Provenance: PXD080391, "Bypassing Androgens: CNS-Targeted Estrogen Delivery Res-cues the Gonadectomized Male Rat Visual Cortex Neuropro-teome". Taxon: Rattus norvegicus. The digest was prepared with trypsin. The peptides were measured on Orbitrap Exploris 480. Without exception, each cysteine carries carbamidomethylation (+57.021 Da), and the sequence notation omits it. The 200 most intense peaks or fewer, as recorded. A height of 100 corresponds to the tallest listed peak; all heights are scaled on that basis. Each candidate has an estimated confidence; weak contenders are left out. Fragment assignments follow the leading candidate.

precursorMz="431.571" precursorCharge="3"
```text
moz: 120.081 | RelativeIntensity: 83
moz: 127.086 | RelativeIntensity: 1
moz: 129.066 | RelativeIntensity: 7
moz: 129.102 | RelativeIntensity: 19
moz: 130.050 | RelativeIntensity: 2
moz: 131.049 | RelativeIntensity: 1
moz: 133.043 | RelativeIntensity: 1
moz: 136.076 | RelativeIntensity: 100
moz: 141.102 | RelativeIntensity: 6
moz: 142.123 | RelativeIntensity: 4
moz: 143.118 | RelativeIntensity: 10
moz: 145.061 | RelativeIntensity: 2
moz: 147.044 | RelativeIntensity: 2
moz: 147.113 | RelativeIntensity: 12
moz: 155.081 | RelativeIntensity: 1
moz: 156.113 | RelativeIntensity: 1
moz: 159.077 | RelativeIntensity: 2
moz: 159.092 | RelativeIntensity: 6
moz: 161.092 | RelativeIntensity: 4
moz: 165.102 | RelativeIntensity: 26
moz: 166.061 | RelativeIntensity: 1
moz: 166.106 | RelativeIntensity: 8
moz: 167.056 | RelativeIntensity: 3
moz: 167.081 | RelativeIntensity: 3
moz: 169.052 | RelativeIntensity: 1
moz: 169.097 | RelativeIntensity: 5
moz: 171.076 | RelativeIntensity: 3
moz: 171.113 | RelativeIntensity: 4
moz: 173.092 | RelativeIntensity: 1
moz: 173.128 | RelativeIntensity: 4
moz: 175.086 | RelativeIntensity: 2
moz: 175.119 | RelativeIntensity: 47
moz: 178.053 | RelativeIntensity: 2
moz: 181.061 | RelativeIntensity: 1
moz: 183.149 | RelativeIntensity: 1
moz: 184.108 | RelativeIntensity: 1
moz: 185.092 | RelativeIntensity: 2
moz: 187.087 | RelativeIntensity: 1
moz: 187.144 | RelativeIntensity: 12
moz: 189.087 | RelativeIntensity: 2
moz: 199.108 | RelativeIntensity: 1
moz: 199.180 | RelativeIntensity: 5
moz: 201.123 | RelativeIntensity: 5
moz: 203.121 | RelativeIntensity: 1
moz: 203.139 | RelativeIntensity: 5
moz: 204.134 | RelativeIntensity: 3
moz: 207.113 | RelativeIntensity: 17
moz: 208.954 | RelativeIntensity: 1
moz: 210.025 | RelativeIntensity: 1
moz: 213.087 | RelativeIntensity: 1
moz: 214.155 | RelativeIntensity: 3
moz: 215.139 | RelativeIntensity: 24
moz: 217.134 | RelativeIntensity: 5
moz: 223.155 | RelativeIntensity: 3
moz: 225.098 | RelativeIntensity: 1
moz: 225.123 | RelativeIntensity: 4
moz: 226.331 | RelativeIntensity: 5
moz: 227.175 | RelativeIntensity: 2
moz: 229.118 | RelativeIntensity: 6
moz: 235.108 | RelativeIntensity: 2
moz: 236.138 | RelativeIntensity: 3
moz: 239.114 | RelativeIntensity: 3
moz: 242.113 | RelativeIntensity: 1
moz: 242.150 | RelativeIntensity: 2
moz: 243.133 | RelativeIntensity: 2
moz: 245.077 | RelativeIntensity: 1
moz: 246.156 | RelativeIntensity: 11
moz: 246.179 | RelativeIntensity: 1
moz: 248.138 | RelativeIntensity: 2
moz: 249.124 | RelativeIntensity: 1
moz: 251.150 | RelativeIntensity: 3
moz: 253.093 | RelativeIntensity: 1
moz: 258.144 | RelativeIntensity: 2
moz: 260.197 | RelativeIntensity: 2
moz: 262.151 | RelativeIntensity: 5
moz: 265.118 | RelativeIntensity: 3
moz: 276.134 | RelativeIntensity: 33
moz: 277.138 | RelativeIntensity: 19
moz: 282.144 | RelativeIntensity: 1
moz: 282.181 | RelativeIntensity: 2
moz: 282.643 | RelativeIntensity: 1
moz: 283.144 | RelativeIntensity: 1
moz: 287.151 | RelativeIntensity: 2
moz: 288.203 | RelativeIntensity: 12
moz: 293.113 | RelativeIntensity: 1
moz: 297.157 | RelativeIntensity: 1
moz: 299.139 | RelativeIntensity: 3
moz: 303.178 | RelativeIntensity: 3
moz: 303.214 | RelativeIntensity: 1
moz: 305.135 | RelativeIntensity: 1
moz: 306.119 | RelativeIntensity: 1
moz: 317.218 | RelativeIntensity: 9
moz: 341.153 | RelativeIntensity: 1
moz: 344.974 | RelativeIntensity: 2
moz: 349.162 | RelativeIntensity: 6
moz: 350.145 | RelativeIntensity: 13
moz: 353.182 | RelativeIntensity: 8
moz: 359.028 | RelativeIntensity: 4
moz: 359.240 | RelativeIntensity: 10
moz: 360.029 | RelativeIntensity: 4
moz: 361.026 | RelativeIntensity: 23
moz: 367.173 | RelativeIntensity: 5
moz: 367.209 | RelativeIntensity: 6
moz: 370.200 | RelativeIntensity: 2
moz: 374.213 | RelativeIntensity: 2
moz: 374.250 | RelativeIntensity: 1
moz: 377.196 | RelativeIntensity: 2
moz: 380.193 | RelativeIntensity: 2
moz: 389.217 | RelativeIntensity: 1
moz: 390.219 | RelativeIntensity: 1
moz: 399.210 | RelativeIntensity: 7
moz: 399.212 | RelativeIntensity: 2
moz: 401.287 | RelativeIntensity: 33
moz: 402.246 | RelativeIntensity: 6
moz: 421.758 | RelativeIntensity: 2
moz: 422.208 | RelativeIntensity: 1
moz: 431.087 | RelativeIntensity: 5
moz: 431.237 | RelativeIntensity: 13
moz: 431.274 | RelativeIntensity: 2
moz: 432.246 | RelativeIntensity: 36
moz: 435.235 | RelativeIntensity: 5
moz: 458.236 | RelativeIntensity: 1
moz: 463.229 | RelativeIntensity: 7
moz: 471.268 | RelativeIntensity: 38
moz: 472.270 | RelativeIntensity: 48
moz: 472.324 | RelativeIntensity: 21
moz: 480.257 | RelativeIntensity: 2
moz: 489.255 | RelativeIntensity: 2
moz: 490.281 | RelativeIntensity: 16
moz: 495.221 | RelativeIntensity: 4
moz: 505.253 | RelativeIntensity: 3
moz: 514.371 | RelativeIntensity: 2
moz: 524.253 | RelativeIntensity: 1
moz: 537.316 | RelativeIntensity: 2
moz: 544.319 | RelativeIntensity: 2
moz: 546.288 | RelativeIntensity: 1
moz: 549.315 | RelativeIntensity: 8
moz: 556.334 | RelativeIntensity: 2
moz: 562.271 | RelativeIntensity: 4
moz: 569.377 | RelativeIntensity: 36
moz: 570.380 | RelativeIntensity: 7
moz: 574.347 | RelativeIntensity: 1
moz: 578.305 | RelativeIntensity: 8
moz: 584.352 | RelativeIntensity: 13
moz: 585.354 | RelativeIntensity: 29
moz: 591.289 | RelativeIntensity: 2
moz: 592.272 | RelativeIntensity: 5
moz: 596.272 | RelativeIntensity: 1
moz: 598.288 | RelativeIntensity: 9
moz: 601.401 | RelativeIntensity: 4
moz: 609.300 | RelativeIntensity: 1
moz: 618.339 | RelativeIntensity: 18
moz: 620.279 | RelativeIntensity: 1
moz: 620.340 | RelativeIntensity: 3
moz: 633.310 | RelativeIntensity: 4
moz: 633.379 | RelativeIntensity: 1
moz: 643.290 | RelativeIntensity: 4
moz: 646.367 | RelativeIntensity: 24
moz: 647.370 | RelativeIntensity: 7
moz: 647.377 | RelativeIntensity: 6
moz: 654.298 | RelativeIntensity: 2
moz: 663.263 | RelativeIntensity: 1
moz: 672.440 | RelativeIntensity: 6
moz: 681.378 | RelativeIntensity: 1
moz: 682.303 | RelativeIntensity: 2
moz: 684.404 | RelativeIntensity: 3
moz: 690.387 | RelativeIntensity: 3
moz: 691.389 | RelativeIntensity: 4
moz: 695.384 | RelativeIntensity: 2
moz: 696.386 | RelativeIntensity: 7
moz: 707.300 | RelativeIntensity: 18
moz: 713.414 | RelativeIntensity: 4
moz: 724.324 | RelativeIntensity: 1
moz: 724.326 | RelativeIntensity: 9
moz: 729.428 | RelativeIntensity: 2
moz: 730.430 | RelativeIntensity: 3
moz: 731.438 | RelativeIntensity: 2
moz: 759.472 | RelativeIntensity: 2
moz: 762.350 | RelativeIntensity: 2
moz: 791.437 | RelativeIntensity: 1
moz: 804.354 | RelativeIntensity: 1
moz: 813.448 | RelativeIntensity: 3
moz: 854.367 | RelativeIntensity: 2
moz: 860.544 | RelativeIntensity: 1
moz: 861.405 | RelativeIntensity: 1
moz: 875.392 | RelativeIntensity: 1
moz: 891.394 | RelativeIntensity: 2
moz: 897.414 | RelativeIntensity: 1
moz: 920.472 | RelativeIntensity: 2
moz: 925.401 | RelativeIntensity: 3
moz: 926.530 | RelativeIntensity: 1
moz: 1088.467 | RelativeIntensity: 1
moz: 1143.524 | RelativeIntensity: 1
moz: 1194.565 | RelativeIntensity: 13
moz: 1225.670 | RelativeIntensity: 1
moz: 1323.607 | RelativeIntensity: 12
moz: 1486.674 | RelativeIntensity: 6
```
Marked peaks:
- y1, 175.119
- y2, 288.203
- y3, 401.287
- y4, 472.324
- y5, 569.377
- y6, 684.404
- y7, 813.448
- y8, 926.530
- b3, 367.173
- b4, 480.257
- b5, 609.300
- b6, 724.326
- b2-17, 213.087
- b3-18, 349.162
- b3-17, 350.145
- b3-18^2, 175.086
- b4-17, 463.229
- b5-18, 591.289
- b5-17, 592.272
- b6-17, 707.300
- b7-17, 804.354
- b8-17, 875.392
- internal PAL, 282.181
- internal HIE, 380.193
- internal HIED, 495.221
- y5 iso1, 570.380
Call: QTHIEDPALIR
Certainty: 0.99
PTMs: none
Elemental formula: C56H93N17O18
Share of listed intensity explained: 19%
Backbone bonds with an ion: 8 of 10
Further peaks fit a co-eluting peptide: TSASIILR (2+, m/z 430.76): b2 189.087, y4 514.371, y5 601.401, y6 672.440, y7 759.472